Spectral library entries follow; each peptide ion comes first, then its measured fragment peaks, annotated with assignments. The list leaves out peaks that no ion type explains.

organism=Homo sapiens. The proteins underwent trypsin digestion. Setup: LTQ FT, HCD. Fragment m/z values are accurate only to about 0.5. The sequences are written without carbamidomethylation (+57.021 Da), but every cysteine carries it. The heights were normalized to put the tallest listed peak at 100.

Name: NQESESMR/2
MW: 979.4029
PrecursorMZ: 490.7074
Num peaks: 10
157.10 29 y1-H2O
175.15 100 y1
215.20 29 a2
226.20 36 b2-NH3
243.08 47 b2
372.26 29 b3
393.31 51 y3
482.05 59 precursor-H2O²⁺
609.35 62 y5
738.45 67 y6
ID confidence: 0.95

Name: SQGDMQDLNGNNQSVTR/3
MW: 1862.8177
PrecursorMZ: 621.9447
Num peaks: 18
175.21 25 y1
216.12 60 b2
276.14 52 y2
370.15 14 b4-H2O
375.25 46 y3
388.19 26 b4
462.37 100 y4
463.44 18 y4 M+1
519.24 15 b5
590.39 56 y5
591.42 14 y5 M+1
704.55 43 y6
762.42 41 b7
763.46 15 b7 M+1
818.41 17 y7
858.50 20 y8-NH3 or b8-NH3
875.57 48 y8 or b8
989.57 34 y9 or b9
ID confidence: 0.99